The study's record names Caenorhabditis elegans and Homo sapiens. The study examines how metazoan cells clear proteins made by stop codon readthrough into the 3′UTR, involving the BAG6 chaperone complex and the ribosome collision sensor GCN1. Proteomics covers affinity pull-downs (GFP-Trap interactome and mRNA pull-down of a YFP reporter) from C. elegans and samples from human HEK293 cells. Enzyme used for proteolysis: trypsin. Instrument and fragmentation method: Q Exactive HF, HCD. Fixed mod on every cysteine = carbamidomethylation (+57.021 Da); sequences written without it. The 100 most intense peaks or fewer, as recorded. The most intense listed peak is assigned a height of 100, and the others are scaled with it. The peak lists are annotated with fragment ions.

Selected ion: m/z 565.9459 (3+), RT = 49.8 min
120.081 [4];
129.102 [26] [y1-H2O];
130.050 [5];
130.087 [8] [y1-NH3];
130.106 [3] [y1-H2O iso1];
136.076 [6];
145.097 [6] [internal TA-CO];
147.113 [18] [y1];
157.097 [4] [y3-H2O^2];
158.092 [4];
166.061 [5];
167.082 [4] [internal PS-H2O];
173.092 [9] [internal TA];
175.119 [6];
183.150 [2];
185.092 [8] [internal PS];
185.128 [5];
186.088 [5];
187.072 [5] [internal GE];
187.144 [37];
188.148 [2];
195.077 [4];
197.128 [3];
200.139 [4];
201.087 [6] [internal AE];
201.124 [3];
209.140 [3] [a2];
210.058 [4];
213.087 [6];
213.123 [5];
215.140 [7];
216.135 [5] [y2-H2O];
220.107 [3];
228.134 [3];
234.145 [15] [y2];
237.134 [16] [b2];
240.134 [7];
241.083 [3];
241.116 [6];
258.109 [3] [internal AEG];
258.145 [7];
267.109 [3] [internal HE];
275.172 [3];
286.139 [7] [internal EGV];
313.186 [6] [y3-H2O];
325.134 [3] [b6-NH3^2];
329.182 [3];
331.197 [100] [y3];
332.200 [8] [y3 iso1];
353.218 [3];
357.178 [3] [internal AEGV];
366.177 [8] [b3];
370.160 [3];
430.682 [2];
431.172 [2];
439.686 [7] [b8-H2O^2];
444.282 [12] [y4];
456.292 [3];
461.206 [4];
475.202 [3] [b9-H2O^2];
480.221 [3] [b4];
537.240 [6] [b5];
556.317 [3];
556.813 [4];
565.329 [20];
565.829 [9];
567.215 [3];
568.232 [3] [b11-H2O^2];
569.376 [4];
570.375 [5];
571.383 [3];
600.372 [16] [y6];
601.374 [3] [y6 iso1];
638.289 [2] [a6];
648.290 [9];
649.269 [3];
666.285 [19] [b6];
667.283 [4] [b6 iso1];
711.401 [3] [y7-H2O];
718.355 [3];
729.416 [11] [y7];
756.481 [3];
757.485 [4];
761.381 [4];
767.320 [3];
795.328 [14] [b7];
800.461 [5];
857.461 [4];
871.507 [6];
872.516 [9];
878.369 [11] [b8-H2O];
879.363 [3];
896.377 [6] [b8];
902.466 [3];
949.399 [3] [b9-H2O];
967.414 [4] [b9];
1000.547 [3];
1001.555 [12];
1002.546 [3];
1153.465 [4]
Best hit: VHENGEETAEGVIPSK
Estimated confidence: firm
Formula: C71H114N20O28; Precursor mass error: +2.8 ppm; Matched intensity: 58%; Bond coverage: 13 of 15; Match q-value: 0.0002; From protein: Disks large homolog 1 (dlg-1, G5ECY0); Position in protein: 668-683; Order not shown by the fragments: V1-H2, G11-V12